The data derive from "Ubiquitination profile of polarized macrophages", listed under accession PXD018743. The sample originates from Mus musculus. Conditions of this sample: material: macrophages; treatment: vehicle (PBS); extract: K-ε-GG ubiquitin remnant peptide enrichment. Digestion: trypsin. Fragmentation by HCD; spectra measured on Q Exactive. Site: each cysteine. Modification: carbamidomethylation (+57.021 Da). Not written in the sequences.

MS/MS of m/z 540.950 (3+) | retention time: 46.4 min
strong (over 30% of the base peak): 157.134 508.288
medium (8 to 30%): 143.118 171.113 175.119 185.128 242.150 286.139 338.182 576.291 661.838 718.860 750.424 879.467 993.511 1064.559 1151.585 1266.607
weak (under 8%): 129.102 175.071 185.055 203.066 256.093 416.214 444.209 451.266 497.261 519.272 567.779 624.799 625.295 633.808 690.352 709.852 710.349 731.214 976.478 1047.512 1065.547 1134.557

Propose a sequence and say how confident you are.
ALGLDSANEK(gg)GLYR
Match confidence: high, 99%

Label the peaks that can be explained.
175.119: y1+; 338.182: y2+; 451.266: y3+; 508.288: y4+; 750.424: y5+; 879.467: y6+; 993.511: y7+; 497.261: y7++; 1151.585: y9+; 576.291: y9++; 1266.607: y10+; 633.808: y10++; 690.352: y11++; 718.860: y12++; 185.128: b2+; 242.150: b3+; 976.478: y7-NH3+; 1134.557: y9-NH3+; 567.779: y9-NH3++; 624.799: y10-H2O++; 625.295: y10-NH3++; 709.852: y12-H2O++; 710.349: y12-NH3++; 157.134: a2+; 143.118: internal LG-CO; 171.113: internal LG; 175.071: internal DS-CO; 185.055: internal DS-H2O; 203.066: internal DS; 286.139: internal GLD

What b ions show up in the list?
b2 and b3.